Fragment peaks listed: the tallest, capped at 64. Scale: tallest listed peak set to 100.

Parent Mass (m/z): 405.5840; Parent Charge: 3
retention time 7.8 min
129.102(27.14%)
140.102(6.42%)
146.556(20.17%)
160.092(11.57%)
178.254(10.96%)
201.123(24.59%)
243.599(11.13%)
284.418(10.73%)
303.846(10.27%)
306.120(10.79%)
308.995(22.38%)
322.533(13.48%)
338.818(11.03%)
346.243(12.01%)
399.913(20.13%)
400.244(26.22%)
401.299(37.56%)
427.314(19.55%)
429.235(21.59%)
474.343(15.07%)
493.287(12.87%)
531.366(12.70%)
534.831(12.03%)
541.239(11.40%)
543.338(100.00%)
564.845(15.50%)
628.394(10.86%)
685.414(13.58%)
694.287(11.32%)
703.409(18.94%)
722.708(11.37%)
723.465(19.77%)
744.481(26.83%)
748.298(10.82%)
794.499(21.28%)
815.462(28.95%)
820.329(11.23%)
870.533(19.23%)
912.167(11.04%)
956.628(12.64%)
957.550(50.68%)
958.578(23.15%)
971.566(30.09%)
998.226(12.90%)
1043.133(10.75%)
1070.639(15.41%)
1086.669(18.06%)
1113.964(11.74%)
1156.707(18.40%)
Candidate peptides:
1) KVRQPPAYKK, 0.99
Modified residues: none
Molecular formula: C56H95N17O13
Precursor error: +0.5 ppm
Matched intensity: 44%
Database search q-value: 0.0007
Protein: SCL-interrupting locus protein (STIL, Q15468)
Residues: 504-513
Ions assigned: [(703.41, "y6"), (493.29, "z4"), (815.46, "z7"), (971.57, "z8"), (1070.64, "z9"), (401.30, "c3"), (723.47, "c6"), (794.50, "c7"), (957.55, "c8"), (543.34, "c9^2"), (129.10, "y1-H2O"), (399.91, "precursor-NH3^3"), (400.24, "precursor-NH3^3 13C")]

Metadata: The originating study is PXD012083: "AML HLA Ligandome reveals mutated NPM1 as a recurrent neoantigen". The biological source of the sample is Homo sapiens. Sample conditions: clinical group: acute myeloid leukemia; extract: HLA-bound peptides (immunoprecipitation). Protease: none. Fragmentation was done with EThcD.